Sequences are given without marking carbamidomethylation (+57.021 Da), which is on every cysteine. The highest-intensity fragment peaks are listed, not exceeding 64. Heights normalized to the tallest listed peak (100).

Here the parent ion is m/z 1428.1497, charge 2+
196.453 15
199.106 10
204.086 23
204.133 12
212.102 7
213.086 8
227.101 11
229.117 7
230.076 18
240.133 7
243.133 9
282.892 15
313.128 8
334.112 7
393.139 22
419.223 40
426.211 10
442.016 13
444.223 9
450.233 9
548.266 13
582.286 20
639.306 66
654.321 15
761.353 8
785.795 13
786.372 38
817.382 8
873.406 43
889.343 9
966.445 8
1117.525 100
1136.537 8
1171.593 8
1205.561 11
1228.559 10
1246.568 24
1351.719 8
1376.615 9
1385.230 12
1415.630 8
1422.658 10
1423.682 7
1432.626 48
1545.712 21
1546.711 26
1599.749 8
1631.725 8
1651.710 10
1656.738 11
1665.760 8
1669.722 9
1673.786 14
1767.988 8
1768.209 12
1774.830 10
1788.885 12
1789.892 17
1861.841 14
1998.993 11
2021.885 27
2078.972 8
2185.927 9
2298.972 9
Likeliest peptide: IGWSLNYCSTQLGEEPFSFGYGGTGK
How sure: confident
Bond coverage: 16 of 25; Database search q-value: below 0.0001; Source protein: Heteroous nuclear ribonucleoprotein U like 1 (HNRNPUL1, A0A671XLI7); Order taken from the database: I1-S4, N6-Y7, G13-E14, P16-F17, G22-T24, G25-K26
Explained peaks:
m/z 204.133: y(2)
m/z 419.223: y(5)
m/z 582.286: y(6)
m/z 639.306: y(7)
m/z 786.372: y(8)
m/z 873.406: y(9)
m/z 1117.525: y(11)
m/z 1246.568: y(12)
m/z 1432.626: y(14)
m/z 1545.712: y(15)
m/z 1673.786: y(16)
m/z 1774.830: y(17)
m/z 1861.841: y(18)
m/z 2021.885: y(19)
m/z 2298.972: y(21)
m/z 444.223: b(4)
m/z 1228.559: y(12)-H2O
m/z 1656.738: y(16)-NH3
m/z 426.211: b(4)-H2O
m/z 654.321: b(6)-NH3
m/z 817.382: b(7)-NH3
m/z 199.106: internal EP-CO
m/z 227.101: internal EP
m/z 1546.711: y(15) iso1

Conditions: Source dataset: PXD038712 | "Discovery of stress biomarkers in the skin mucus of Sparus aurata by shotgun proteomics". The sample was prepared from Sparus aurata. Experimental condition: material: skin mucus; treatment: repeated net-handling. Digestion: trypsin. Recorded on Q Exactive.